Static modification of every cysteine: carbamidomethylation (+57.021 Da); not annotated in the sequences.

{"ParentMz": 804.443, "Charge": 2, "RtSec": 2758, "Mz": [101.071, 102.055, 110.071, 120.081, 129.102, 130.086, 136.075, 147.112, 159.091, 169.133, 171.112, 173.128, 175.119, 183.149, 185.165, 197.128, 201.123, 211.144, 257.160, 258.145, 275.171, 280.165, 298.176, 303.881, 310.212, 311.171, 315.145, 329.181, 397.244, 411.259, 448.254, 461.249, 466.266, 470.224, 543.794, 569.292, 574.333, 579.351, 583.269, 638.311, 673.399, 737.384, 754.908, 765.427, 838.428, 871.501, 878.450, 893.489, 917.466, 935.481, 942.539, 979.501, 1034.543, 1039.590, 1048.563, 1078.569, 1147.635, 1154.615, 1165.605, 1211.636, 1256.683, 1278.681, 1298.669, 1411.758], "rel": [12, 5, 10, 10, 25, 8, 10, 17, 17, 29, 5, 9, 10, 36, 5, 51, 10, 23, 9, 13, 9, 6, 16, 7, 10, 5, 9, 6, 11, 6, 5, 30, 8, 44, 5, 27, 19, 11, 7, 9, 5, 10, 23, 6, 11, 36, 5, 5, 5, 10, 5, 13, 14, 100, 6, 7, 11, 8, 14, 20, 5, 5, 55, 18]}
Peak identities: 147.112 = y1; 275.171 = y2; 461.249 = y3; 574.333 = y4; 673.399 = y5; 871.501 = y7; 942.539 = y8; 1039.590 = y9; 1154.615 = y10; 1211.636 = y11; 1298.669 = y12; 1411.758 = y13; 754.908 = y14^2; 197.128 = b2; 310.212 = b3; 397.244 = b4; 569.292 = b6; 737.384 = b8; 935.481 = b10; 1034.543 = b11; 1147.635 = b12; 129.102 = y1-H2O; 130.086 = y1-NH3; 257.160 = y2-H2O; 258.145 = y2-NH3; 917.466 = b10-H2O; 169.133 = a2; 173.128 = int IS-CO; 183.149 = int PI-CO; 201.123 = int IS; 211.144 = int PI; 280.165 = int PIS-H2O; 298.176 = int PIS; 315.145 = int WQ; 411.259 = int PTVI; 466.266 = int PAPTV; 470.224 = int PISGD; 579.351 = int PAPTVI; 101.071 = immonium Q; 159.091 = immonium W
Candidate: VPISGDPAPTVIWQK
Confidence: secure
Runners-up: n/a
Molecular formula: C75H118N18O21; Monoisotopic mass: 1606.8719 Da; Intensity explained: 82%; Source protein: Myosin-binding protein C, cardiac-type (MYBPC3, Q14896); Residues: 671-685; Taxon: Homo sapiens; Observed mass: 1606.871 Da; Specificity: one end was not made by the enzyme; Residues whose order the peaks leave open: P9-T10

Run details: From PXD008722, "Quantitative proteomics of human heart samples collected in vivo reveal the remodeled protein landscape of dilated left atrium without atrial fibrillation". The specimen is from Homo sapiens. Recorded for this sample: material: right atrium biopsy; clinical group: mitral valve regurgitation; fraction: 11. The protease used was trypsin. Fragment spectra were generated by HCD and measured on Q Exactive.